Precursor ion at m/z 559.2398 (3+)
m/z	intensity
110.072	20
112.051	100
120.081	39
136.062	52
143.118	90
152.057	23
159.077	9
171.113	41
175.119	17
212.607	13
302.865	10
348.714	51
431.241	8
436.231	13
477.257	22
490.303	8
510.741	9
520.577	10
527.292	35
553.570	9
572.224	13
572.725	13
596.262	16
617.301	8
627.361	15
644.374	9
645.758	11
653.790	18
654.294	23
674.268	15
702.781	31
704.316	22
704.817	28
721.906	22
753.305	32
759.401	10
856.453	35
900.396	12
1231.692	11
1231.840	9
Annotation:
110.072: imm(H)
120.081: imm(F)
143.118: a2
159.077: internal TG
171.113: b2
175.119: y1
436.231: y4
553.570: parent-NH3+++
572.224: y10++
572.725: y10++ M+1
596.262: y5
645.758: y11++
653.790: y13-H3PO4++
654.294: y13-H3PO4++ M+1
674.268: y12++
702.781: y13++
704.316: y14-H3PO4++
704.817: y14-H3PO4++ M+1
753.305: y14++
Best hit: GLTGGFGSHS[+79.9663]VC[+57.0215]GGFR, probability 0.65; GLTGGFGS[+79.9663]HSVC[+57.0215]GGFR, probability 0.35

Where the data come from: The sample was sourced from Homo sapiens. Recorded for this sample: material: brain tissue, entorhinal cortex; clinical group: Alzheimer's disease (Braak stage III-IV); extract: Fe(III)-IMAC phosphopeptide enrichment. Proteins were subjected to digestion with trypsin. Setup: Q Exactive HF, HCD.